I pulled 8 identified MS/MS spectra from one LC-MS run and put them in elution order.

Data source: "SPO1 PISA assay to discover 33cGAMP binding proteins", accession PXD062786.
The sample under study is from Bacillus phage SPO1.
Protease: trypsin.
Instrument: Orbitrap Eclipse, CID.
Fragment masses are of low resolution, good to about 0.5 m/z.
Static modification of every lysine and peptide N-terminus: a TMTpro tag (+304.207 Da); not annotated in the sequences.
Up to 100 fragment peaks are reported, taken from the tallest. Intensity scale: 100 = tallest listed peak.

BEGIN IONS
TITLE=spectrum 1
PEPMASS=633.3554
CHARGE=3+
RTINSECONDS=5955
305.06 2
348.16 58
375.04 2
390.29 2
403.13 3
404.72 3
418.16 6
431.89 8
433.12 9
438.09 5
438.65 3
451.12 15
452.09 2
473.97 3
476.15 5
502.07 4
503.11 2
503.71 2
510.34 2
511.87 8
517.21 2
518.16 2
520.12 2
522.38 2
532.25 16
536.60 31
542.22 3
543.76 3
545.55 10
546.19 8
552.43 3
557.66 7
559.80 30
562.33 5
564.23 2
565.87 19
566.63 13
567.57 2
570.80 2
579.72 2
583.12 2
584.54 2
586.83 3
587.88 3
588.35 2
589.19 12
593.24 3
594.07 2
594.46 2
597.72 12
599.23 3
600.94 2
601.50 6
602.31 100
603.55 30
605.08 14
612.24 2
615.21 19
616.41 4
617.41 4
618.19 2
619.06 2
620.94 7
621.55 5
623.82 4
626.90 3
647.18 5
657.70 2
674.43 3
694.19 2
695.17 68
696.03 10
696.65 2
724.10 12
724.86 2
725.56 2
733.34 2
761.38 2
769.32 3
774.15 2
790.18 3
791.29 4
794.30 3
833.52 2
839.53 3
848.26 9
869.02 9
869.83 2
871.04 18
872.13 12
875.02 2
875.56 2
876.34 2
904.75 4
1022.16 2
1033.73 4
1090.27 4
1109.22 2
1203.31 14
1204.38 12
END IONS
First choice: AEEQIASGIPM(+15.99)K
How sure: fairly high, 90%
Other possibilities: none close
Peak annotations:
602.31,b9²⁺
695.17,y3
348.16,a1 or y3²⁺
536.60,b8-H2O²⁺
559.80,y8-H2O²⁺
451.12,y1
1203.31,b9
724.10,b11²⁺
1204.38,b9 isotope
545.55,b8²⁺
696.03,y3 isotope
433.12,y1-H2O or y5²⁺
848.26,y5-NH3
1090.27,b8
452.09,y1 isotope

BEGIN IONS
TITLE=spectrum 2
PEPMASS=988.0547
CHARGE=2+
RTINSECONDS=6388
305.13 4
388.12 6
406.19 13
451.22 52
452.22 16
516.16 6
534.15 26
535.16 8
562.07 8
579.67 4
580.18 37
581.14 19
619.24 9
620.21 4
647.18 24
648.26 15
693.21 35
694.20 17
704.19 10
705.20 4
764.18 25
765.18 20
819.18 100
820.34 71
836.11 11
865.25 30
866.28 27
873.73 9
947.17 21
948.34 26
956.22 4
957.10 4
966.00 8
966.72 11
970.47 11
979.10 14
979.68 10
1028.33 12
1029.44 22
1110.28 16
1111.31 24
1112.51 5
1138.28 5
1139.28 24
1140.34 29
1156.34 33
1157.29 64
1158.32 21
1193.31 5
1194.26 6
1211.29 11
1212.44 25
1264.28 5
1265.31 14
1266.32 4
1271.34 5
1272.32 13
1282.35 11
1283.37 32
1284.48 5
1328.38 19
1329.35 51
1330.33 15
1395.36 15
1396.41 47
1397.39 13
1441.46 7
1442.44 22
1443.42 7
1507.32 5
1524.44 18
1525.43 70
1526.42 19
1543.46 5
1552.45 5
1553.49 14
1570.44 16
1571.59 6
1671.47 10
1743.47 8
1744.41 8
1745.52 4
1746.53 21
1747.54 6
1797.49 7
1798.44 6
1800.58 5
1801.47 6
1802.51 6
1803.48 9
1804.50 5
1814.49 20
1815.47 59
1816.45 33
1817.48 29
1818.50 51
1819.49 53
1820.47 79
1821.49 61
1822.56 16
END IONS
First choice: TQLGDQYTALEK
How sure: high, 99%
Other possibilities: none close
Peak annotations:
819.18,b5
451.22,y1
580.18,y2
693.21,y3
1156.34,y7
865.25,y5
534.15,b2
764.18,y4
647.18,b3
947.17,b6
1328.38,y9
581.14,y2 isotope
1524.44,b11
694.20,y3 isotope
452.22,y1 isotope
1110.28,b7
1395.36,b10
1265.31,b9-NH3
979.10,p-H2O²⁺
406.19,b1
1028.33,y6
1282.35,b9
1211.29,b8
704.19,b4
619.24,a3
535.16,b2 isotope
562.07,y2-H2O
1441.46,y10
1194.26,b8-NH3
516.16,b2-H2O
1193.31,b8-H2O
1552.45,y11-NH3
1138.28,y7-H2O
1264.28,b9-H2O
1271.34,y8
705.20,b4 isotope
1266.32,b9-NH3 isotope

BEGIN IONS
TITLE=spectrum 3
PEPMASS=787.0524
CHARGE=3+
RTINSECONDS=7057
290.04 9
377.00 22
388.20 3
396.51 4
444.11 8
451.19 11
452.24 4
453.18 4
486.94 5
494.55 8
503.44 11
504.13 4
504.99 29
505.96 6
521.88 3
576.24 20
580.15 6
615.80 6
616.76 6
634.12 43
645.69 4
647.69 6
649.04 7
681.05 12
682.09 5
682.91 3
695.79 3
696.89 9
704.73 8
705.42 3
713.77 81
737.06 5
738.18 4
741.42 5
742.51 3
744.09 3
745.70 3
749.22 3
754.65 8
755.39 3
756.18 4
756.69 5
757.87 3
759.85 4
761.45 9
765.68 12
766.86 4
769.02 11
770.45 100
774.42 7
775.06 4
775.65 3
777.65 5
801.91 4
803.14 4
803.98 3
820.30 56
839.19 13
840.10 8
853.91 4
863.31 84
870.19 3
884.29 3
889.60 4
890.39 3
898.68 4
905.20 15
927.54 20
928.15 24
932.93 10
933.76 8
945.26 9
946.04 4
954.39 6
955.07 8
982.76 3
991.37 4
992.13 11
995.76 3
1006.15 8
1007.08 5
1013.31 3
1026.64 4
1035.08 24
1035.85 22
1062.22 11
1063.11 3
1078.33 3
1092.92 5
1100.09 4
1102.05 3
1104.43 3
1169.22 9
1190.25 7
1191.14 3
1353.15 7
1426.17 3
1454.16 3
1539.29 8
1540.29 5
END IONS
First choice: SQGQSLTYQELWEQSDR
How sure: high, 99%
Other possibilities: none close
Peak annotations:
770.45,b11²⁺
863.31,b12²⁺
713.77,b10²⁺
820.30,y6
634.12,y5
504.99,y4
928.15,b13²⁺
1035.08,b15²⁺
377.00,y3
576.24,b8-H2O²⁺
905.20,b6
1062.22,y8
992.13,b14²⁺
761.45,b11-H2O²⁺
290.04,y2
1169.22,b8
704.73,b10-H2O²⁺
1006.15,b7
1190.25,y9
505.96,y4 isotope
1007.08,b7 isotope
1191.14,y9 isotope
1063.11,y8 isotope

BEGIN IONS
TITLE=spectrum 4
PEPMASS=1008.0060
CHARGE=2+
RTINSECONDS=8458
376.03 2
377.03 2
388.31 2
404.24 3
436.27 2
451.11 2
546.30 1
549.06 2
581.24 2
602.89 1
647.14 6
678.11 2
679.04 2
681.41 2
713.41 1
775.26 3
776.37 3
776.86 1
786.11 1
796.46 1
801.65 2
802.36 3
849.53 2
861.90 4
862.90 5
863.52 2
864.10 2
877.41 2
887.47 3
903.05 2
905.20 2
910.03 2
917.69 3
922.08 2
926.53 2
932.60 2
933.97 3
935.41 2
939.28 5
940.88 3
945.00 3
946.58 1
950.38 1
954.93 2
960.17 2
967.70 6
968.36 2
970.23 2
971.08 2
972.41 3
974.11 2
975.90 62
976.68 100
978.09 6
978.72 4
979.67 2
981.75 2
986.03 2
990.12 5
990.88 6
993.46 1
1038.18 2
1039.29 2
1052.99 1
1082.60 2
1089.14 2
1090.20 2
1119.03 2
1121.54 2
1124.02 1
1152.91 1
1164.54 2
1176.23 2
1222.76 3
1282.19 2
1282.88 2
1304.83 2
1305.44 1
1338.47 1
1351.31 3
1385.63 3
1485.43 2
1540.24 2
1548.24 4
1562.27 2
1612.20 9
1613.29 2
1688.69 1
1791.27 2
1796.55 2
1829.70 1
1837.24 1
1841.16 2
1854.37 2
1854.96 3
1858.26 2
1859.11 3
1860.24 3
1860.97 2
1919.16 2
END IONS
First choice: VAGDEM(+15.99)DDAIINYIR
How sure: fairly high, 90%
Other possibilities: none close
Peak annotations:
647.14,b4
776.37,b5
404.24,b1
451.11,y3

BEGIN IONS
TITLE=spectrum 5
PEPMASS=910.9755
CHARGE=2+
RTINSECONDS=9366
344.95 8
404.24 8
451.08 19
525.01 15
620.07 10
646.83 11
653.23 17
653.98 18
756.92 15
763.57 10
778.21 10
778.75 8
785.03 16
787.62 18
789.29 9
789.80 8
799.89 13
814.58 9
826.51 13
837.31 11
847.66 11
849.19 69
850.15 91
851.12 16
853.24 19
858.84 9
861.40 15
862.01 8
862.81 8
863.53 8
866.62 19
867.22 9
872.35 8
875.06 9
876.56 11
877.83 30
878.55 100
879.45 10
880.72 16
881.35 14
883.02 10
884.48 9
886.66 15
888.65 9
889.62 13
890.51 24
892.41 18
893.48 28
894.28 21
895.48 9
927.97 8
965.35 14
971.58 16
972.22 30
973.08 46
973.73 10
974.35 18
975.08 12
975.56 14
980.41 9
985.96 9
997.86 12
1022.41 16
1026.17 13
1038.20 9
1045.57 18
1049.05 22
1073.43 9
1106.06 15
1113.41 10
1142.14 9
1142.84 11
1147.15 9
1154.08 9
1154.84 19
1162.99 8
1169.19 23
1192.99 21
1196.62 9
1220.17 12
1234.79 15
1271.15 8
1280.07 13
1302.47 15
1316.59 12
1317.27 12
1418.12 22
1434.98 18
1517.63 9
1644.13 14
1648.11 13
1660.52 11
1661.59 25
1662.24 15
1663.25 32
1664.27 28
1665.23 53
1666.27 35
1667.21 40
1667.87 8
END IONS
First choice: GYQFGDGIYEVIR
How sure: fairly high, 85%
Other possibilities: none close
Peak annotations:
849.19,y7
972.22,b6
653.23,b3

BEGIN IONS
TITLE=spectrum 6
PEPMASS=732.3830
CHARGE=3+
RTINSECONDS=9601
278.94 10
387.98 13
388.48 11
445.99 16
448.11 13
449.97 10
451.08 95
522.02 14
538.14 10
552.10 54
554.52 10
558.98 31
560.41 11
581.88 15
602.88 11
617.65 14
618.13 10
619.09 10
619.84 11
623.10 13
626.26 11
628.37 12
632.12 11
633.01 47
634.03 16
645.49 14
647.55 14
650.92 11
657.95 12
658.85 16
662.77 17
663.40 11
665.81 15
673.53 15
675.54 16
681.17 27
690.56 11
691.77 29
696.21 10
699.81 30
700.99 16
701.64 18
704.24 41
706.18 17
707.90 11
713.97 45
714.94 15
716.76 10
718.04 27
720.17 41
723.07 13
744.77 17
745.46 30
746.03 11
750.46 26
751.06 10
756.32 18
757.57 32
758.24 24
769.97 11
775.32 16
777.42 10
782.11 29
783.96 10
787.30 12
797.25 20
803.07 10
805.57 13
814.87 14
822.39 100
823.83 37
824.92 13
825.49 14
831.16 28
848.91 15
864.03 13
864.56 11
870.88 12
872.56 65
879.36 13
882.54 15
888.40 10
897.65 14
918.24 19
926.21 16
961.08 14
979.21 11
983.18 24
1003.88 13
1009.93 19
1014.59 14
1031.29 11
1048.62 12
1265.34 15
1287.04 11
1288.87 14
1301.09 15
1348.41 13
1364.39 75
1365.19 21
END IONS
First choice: DGAYAIDFEDLETK
How sure: fairly high, 90%
Other possibilities: none close
Peak annotations:
822.39,b12²⁺
451.08,y1
872.56,b13²⁺
552.10,y2
757.57,b11²⁺
782.11,b5
681.17,y3
650.92,y8²⁺
888.40,y13²⁺

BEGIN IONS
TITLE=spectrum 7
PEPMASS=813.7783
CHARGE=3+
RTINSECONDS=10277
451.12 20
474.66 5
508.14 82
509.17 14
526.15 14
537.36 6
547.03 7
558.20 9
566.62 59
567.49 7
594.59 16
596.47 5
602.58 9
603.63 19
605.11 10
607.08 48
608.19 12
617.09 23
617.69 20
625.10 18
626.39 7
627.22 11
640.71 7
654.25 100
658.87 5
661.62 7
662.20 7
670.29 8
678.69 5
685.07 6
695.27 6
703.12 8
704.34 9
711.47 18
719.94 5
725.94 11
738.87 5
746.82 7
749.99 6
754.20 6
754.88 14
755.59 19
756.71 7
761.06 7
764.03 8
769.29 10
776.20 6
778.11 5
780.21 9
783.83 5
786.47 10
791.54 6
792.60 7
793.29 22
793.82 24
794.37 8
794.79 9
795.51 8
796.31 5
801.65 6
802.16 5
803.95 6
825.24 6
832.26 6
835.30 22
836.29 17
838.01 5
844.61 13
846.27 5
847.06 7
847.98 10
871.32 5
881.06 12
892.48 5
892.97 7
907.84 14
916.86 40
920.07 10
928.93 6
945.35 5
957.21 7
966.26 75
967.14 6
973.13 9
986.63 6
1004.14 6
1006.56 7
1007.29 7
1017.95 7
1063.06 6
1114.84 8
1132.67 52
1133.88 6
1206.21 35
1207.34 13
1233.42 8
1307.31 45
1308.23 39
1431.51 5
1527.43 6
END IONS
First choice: WEEGGETLTPSLDLVGK
How sure: high, 99%
Other possibilities: none close
Peak annotations:
654.25,b9²⁺
508.14,y2
966.26,b15²⁺
566.62,y8²⁺
1132.67,y8
607.08,y3
1307.31,b9
916.86,b14²⁺
1308.23,b9 isotope
1206.21,b8
793.82,b12-H2O²⁺
617.09,y9²⁺
835.30,y5
451.12,y1
603.63,b8²⁺
594.59,b8-H2O²⁺
509.17,y2 isotope
907.84,b14-H2O²⁺
1207.34,b8 isotope
608.19,y3 isotope
1233.42,y9

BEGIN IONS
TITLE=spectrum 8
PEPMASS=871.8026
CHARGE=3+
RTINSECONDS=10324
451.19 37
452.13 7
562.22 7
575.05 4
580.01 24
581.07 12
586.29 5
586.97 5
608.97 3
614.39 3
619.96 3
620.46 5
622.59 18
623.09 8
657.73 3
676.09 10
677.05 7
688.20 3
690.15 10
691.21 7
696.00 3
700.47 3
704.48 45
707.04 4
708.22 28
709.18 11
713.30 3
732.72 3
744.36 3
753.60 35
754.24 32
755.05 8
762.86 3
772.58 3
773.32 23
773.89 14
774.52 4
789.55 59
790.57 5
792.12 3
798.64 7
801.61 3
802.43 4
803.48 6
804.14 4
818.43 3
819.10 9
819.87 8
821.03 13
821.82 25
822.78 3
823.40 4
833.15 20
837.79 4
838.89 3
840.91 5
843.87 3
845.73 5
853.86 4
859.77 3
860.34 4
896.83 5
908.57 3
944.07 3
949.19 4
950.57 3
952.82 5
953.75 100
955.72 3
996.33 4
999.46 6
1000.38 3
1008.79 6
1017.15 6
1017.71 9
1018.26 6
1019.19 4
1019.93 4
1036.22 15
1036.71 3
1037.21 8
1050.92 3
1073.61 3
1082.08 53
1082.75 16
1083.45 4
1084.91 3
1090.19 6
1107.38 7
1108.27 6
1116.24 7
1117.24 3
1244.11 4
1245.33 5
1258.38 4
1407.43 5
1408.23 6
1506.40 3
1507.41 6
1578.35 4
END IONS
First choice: AGAATPEDVGAYVASQLQEK
How sure: high, 99%
Other possibilities: none close
Peak annotations:
953.75,b17²⁺
789.55,b14²⁺
1082.08,b19²⁺
704.48,b12²⁺
451.19,y1
753.60,b13²⁺
708.22,y3
580.01,y2
773.32,b6
833.15,b15²⁺
622.59,b11²⁺
1036.22,y6
581.07,y2 isotope
709.18,y3 isotope
676.09,b5
690.15,y3-H2O
1017.71,b18²⁺
562.22,y2-H2O
452.13,y1 isotope
1107.38,y7
1407.43,b12
1019.93,y16²⁺
575.05,b4